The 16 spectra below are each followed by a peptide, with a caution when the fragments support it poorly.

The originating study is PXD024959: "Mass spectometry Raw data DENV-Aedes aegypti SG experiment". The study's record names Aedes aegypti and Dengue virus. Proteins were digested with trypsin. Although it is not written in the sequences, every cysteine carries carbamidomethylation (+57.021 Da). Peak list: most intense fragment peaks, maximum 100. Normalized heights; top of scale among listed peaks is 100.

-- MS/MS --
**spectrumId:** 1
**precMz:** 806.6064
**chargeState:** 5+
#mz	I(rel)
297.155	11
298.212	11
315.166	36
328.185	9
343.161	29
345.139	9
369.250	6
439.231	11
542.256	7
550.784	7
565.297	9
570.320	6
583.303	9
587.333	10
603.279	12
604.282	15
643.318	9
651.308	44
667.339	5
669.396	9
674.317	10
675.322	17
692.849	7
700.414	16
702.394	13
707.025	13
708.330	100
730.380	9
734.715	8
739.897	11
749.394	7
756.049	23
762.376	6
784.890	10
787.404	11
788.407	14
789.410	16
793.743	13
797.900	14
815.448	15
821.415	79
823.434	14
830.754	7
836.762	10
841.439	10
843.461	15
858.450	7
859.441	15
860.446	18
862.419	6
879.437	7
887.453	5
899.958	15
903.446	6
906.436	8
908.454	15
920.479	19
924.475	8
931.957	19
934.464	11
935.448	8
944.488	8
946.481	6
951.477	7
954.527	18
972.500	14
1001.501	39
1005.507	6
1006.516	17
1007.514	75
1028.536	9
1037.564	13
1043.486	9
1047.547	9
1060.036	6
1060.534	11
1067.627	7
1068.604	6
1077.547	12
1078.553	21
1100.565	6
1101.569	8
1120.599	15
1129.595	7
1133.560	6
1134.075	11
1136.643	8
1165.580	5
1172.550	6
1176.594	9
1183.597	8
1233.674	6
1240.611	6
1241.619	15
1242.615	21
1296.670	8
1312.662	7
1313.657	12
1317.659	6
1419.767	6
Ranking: unassigned

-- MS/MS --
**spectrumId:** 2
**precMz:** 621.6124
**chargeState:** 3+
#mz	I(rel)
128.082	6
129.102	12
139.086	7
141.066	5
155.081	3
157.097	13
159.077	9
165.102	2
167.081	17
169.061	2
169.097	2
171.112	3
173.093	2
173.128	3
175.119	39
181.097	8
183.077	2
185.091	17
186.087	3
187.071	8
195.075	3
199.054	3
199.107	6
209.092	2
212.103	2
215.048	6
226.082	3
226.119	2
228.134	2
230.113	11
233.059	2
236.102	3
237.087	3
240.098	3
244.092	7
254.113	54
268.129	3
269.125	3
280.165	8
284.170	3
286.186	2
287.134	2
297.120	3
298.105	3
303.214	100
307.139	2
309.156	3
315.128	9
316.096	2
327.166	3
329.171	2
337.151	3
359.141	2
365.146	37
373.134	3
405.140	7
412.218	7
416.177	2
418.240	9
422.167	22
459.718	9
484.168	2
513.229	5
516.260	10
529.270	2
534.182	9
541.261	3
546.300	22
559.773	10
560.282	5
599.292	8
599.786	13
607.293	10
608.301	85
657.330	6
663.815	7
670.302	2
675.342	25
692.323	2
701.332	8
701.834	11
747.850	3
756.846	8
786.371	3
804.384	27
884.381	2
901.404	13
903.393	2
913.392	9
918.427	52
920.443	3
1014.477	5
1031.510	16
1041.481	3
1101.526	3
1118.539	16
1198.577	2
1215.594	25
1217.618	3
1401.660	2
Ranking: unidentified

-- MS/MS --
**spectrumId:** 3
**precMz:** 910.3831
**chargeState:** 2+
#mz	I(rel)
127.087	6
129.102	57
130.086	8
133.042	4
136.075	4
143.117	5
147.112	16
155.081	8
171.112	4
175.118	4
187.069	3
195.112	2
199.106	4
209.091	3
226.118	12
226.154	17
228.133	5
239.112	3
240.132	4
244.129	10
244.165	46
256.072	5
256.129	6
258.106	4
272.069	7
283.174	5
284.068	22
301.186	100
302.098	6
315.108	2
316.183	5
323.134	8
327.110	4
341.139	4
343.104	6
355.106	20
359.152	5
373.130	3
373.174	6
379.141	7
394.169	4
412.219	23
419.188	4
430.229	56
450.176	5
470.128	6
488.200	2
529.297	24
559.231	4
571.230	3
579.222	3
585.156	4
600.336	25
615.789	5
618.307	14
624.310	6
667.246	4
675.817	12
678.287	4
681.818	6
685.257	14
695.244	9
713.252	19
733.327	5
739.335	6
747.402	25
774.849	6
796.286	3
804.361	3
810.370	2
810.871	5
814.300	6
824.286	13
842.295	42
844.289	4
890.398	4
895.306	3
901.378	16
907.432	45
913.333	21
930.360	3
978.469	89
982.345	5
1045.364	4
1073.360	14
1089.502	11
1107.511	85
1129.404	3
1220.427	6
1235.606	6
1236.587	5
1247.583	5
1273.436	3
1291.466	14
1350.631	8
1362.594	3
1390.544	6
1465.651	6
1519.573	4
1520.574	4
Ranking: unknown

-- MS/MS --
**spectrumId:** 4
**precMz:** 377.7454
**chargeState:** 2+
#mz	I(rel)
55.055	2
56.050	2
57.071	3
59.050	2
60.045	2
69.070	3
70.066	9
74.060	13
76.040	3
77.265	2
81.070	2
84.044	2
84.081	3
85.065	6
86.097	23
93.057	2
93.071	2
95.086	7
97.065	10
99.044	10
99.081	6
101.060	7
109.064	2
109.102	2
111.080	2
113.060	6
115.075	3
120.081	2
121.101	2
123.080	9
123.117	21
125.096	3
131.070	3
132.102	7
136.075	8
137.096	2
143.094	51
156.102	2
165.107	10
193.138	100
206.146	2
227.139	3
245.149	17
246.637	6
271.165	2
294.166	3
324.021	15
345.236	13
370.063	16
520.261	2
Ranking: not identified

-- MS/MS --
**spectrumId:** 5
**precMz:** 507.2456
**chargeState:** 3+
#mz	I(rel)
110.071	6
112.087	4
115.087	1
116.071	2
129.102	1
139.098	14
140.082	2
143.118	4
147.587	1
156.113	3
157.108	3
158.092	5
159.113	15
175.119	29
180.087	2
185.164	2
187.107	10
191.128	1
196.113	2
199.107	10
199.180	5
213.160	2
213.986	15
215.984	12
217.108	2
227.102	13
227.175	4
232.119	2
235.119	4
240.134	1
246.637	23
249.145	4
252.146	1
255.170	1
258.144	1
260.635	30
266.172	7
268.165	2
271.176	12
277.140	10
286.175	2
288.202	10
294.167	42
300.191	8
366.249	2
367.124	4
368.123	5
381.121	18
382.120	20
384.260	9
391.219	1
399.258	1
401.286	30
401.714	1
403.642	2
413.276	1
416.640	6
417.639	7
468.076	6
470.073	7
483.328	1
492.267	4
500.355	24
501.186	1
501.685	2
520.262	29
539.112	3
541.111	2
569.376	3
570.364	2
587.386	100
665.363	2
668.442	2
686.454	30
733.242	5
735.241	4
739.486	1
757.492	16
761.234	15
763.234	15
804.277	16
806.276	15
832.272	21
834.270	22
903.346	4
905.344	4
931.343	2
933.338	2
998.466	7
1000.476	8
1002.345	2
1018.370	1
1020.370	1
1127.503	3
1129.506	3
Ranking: no confident match

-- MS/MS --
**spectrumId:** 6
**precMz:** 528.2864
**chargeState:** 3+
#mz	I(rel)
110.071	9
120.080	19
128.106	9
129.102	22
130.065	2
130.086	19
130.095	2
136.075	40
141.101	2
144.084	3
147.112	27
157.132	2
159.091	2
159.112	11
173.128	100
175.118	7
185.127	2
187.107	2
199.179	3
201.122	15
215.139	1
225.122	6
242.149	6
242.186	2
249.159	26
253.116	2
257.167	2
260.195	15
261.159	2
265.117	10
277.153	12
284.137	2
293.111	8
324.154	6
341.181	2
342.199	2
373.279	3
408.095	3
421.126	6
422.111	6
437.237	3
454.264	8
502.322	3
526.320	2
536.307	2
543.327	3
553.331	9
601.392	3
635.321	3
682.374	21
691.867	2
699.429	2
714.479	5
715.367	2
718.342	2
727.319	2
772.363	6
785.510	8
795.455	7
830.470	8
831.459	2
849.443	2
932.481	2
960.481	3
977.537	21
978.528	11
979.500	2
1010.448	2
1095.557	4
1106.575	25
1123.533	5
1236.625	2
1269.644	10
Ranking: unknown

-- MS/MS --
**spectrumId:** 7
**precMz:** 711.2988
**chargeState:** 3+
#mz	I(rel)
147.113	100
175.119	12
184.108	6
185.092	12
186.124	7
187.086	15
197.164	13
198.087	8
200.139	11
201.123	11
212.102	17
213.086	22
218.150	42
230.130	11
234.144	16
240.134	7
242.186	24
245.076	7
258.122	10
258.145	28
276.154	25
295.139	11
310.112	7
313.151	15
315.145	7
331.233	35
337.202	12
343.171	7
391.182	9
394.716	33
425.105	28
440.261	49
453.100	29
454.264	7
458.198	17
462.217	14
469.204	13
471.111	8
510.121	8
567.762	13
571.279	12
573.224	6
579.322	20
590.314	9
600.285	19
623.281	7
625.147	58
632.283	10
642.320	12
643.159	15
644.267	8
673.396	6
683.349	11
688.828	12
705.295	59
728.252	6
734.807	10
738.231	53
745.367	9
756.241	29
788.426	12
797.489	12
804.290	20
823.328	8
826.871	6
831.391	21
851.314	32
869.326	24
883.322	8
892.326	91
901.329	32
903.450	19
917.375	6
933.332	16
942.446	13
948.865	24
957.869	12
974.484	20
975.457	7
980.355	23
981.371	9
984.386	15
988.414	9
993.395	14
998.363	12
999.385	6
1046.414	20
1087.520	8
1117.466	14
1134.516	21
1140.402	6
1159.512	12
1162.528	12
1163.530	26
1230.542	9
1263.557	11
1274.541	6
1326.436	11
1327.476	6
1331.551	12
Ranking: unknown

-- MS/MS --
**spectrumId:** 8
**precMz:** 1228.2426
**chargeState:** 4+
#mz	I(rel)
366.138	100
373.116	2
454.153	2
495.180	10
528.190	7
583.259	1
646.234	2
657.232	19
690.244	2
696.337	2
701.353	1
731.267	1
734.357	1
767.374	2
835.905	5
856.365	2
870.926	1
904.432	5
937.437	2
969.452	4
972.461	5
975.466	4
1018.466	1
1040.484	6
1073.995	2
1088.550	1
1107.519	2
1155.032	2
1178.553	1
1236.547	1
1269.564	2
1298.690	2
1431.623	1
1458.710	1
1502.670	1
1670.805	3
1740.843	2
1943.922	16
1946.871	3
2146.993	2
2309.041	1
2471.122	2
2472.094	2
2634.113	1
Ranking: unassigned

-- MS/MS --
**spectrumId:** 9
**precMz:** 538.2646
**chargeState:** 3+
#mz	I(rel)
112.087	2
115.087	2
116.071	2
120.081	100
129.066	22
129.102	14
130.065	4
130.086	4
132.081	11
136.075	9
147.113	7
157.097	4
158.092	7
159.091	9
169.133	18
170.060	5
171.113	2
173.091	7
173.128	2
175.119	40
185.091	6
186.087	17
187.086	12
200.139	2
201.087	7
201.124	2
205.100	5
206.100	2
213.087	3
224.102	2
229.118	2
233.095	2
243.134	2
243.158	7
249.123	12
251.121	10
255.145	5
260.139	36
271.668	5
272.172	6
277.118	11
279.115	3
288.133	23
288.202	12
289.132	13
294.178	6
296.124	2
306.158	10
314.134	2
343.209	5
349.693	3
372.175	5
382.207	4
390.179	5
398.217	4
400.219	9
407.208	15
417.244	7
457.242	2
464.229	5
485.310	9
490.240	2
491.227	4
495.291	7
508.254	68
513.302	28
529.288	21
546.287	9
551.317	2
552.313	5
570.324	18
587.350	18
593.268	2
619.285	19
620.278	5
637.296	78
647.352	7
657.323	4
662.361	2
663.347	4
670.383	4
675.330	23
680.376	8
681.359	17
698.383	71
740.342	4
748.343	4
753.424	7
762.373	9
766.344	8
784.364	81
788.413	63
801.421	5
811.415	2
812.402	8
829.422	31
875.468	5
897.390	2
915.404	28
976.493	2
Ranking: no peptide assigned

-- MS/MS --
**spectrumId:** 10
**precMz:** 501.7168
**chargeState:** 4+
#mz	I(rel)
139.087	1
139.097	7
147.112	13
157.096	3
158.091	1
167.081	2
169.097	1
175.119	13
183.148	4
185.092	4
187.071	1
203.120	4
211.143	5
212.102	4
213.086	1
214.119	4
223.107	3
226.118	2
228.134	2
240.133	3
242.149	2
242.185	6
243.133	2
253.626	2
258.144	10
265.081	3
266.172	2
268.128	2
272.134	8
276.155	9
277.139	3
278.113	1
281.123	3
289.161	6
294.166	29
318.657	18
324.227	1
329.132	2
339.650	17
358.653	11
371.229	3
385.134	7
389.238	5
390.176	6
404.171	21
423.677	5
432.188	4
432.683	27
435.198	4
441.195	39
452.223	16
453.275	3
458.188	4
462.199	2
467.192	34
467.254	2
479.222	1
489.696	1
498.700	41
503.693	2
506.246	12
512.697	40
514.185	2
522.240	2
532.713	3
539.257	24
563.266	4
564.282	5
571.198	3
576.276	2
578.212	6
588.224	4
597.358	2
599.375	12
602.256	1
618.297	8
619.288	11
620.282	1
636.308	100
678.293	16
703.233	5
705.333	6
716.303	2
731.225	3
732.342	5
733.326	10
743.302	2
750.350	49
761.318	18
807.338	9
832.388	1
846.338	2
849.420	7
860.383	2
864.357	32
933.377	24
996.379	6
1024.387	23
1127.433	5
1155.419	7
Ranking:
1. RHPDGDEGCMVNPSYNR (confidence 0.99)
Peak assignments: PS-CO internal 157.096; y1-NH3 158.091; PS-H2O internal 167.081; y1 175.119; PS internal 185.092; EG internal 187.071; NP internal 212.102; PD internal 213.086; VN internal 214.119; b4^2 253.626; a2 266.172; y2-NH3 272.134; b2-H2O 276.155; b2-NH3 277.139; YN internal 278.113; y2 289.161; b2 294.166; y5^2 318.657; b6^2 339.650; PDGD internal 385.134; b7^2 404.171; b8-H2O^2 423.677; b8^2 432.683; y3-NH3 435.198; y3 452.223; NPSY internal 462.199; b9-H2O^2 503.693; b4 506.246; b9^2 512.697; y4 539.257; b5 563.266; PDGDEG internal 571.198; b10^2 578.212; y5-H2O 618.297; y5-NH3 619.288; y5 636.308; b6 678.293; y6-H2O 732.342; y6-NH3 733.326; y6 750.350; b7 807.338; y7-NH3 832.388; b8-H2O 846.338; y7 849.420; b8 864.357; b9 1024.387; a10 1127.433; b10 1155.419

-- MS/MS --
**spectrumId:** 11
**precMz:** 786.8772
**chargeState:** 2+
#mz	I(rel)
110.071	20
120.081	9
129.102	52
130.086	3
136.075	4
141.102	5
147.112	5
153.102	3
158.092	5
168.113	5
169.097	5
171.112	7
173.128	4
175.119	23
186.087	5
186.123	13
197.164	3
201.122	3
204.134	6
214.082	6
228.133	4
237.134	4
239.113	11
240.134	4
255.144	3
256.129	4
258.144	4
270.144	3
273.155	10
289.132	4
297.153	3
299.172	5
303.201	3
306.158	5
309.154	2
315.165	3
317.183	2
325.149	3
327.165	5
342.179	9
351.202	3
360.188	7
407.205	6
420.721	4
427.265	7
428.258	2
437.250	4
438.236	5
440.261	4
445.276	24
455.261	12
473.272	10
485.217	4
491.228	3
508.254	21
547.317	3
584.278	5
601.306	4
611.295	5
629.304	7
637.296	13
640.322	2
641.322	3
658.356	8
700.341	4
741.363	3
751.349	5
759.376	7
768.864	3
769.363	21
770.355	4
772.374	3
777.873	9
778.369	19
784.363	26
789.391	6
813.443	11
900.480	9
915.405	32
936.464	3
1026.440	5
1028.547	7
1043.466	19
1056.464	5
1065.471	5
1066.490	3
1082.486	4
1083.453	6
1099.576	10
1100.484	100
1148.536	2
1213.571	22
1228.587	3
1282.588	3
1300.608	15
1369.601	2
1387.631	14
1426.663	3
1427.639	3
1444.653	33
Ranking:
1. KGSSIGQMFETTMR (confidence 0.99)
Peak assignments: imm. F 120.081; y1-NH3 158.092; b2-H2O 168.113; b2-NH3 169.097; IG internal 171.112; SI-CO internal 173.128; y1 175.119; GQ internal 186.087; b2 186.123; SI internal 201.122; SIG-H2O internal 240.134; b3-H2O 255.144; b3-NH3 256.129; SIG internal 258.144; b3 273.155; y2-NH3 289.132; IGQ internal 299.172; y2 306.158; b4-H2O 342.179; b4 360.188; y3 407.205; a5 445.276; b5-H2O 455.261; b5 473.272; y4-NH3 491.228; y4 508.254; y5 637.296; b7-NH3 641.322; b7 658.356; p-H2O^2 777.873; p-NH3^2 778.369; y6 784.363; b8 789.391; y7 915.405; b9 936.464; y8-NH3 1026.440; y8 1043.466; y9-NH3 1083.453; y9 1100.484; b11-H2O 1148.536; y10 1213.571; y11-H2O 1282.588; y11 1300.608; y12 1387.631; y13-NH3 1427.639; y13 1444.653

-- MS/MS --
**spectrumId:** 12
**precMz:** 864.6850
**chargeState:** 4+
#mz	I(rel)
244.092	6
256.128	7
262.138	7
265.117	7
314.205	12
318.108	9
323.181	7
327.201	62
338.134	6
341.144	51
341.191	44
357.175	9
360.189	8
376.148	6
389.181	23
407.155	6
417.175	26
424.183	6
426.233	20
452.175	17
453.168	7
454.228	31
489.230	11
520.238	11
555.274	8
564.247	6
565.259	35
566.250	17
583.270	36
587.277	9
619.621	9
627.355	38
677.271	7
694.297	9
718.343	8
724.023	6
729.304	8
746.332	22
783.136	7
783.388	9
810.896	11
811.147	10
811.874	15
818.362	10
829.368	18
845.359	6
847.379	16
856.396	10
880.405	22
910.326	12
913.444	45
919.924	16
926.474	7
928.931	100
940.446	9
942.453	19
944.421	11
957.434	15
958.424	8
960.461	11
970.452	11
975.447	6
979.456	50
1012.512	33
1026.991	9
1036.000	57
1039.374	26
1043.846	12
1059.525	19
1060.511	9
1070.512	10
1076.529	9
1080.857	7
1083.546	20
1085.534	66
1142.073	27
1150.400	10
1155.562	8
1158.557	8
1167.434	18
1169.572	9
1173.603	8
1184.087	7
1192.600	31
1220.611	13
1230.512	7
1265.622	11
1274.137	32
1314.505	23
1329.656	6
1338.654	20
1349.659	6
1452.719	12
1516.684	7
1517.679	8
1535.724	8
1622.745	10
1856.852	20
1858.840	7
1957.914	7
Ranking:
1. VVQPENLEYTIVITPHSGEEHAVGNDTGKHGK (confidence 0.99)
Peak assignments: EN internal 244.092; YT internal 265.117; TIV internal 314.205; y3-H2O 323.181; b3 327.201; PEN internal 341.144; y3 341.191; ENL internal 357.175; GEEH internal 453.168; VQPE internal 454.228; NLEY internal 520.238; PENLE internal 583.270; y17^3 587.277; y18^3 619.621; y6 627.355; y21^3 724.023; PENLEY internal 746.332; y29^4 783.136; y29^4 iso1 783.388; y16^2 811.874; y17^2 880.405; y9 913.444; y18-H2O^2 919.924; y18^2 928.931; y19-H2O^2 970.452; y19^2 979.456; y10 1012.512; y20-H2O^2 1026.991; y20^2 1036.000; y29^3 1043.846; y21-H2O^2 1076.529; y11 1083.546; y21^2 1085.534; y22^2 1142.073; b10-H2O 1155.562; y23-NH3^2 1184.087; y23^2 1192.600; y12 1220.611; y24-NH3^2 1265.622; y24^2 1274.137; y25-H2O^2 1329.656; y25^2 1338.654; y13 1349.659; y15-H2O 1517.679; y15 1535.724; y16 1622.745; y18 1856.852; y19 1957.914

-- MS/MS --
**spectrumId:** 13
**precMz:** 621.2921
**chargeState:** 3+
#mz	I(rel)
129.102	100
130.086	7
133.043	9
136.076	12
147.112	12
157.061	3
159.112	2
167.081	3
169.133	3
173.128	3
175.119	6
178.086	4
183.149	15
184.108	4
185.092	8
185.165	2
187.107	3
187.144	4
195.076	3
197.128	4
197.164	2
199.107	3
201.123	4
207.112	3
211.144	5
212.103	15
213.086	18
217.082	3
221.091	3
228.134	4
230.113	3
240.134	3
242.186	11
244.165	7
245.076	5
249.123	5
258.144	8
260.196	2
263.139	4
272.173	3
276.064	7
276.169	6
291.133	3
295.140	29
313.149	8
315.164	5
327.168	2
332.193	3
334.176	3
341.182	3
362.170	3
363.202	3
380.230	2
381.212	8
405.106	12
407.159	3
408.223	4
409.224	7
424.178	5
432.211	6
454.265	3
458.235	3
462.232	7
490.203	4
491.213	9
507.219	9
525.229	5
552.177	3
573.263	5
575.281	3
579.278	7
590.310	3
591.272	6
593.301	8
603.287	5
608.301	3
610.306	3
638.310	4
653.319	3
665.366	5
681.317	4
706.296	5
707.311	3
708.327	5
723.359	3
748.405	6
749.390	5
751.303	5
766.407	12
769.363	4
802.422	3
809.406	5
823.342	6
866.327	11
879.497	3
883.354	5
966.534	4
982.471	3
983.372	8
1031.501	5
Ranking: no reliable match

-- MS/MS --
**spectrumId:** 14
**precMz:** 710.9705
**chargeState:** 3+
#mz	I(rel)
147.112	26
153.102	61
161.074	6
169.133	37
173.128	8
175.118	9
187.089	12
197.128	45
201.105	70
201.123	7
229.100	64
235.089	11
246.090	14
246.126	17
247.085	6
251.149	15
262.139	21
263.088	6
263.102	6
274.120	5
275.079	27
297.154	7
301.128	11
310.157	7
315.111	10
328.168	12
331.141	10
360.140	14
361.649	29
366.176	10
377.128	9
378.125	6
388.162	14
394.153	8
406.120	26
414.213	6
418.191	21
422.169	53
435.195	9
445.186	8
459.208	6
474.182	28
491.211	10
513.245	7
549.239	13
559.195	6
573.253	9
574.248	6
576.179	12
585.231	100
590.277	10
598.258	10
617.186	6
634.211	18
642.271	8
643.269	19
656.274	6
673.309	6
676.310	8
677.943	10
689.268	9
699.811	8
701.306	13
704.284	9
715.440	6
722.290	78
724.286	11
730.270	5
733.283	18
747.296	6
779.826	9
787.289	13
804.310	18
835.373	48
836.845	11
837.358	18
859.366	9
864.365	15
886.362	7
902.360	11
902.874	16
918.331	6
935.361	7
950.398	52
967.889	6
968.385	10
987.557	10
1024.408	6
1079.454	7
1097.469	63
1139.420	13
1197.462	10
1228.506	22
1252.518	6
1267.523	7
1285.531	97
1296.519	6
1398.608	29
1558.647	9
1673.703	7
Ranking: none found

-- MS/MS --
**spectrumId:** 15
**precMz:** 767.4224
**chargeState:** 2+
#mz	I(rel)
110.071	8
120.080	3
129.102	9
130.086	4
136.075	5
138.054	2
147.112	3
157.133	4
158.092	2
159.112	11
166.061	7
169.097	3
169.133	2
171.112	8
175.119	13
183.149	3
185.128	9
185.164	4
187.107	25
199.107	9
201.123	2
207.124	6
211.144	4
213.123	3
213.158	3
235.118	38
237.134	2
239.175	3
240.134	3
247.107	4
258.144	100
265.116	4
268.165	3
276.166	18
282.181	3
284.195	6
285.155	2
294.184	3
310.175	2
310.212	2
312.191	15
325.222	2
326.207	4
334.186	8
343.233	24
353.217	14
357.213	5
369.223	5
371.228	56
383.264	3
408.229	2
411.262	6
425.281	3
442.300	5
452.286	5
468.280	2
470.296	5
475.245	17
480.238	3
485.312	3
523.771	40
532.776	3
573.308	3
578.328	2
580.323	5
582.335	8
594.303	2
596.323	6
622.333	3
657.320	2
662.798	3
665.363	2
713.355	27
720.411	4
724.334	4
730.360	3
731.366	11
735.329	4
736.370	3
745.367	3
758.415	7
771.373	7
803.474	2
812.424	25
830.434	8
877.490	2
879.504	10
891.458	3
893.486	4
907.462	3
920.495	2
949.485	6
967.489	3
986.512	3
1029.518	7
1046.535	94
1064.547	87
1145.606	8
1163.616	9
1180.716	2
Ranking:
1. SLGIVDEFAVNLTR (confidence 0.45)
2. other (confidence 0.55)
Peak assignments: imm. F 120.080; y1-NH3 158.092; LG internal 171.112; y1 175.119; IV-CO internal 185.164; b2 201.123; IV internal 213.158; b3-H2O 240.134; b3 258.144; y2 276.166; LGI internal 284.195; AVN internal 285.155; a4 343.233; b4-H2O 353.217; b4 371.228; LGIV internal 383.264; a5 442.300; b5-H2O 452.286; b5 470.296; y9-H2O^2 523.771; y9^2 532.776; p-H2O^2 758.415

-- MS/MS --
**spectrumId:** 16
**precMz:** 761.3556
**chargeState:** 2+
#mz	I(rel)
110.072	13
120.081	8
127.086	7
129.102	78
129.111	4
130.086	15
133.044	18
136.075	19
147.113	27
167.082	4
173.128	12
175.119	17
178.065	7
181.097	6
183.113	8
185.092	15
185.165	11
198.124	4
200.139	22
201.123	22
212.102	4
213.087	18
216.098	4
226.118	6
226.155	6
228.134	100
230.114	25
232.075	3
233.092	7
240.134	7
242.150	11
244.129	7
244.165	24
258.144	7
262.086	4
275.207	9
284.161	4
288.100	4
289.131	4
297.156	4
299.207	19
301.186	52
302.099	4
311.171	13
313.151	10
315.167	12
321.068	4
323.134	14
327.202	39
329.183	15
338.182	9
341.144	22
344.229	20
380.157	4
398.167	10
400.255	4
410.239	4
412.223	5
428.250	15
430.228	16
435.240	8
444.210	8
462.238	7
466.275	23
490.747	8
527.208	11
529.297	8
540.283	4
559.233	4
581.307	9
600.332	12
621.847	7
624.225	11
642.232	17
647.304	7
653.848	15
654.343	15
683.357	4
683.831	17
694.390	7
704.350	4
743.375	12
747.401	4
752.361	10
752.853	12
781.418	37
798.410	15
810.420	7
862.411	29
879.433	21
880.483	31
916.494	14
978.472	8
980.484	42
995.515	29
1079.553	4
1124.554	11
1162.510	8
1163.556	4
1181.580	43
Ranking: not identified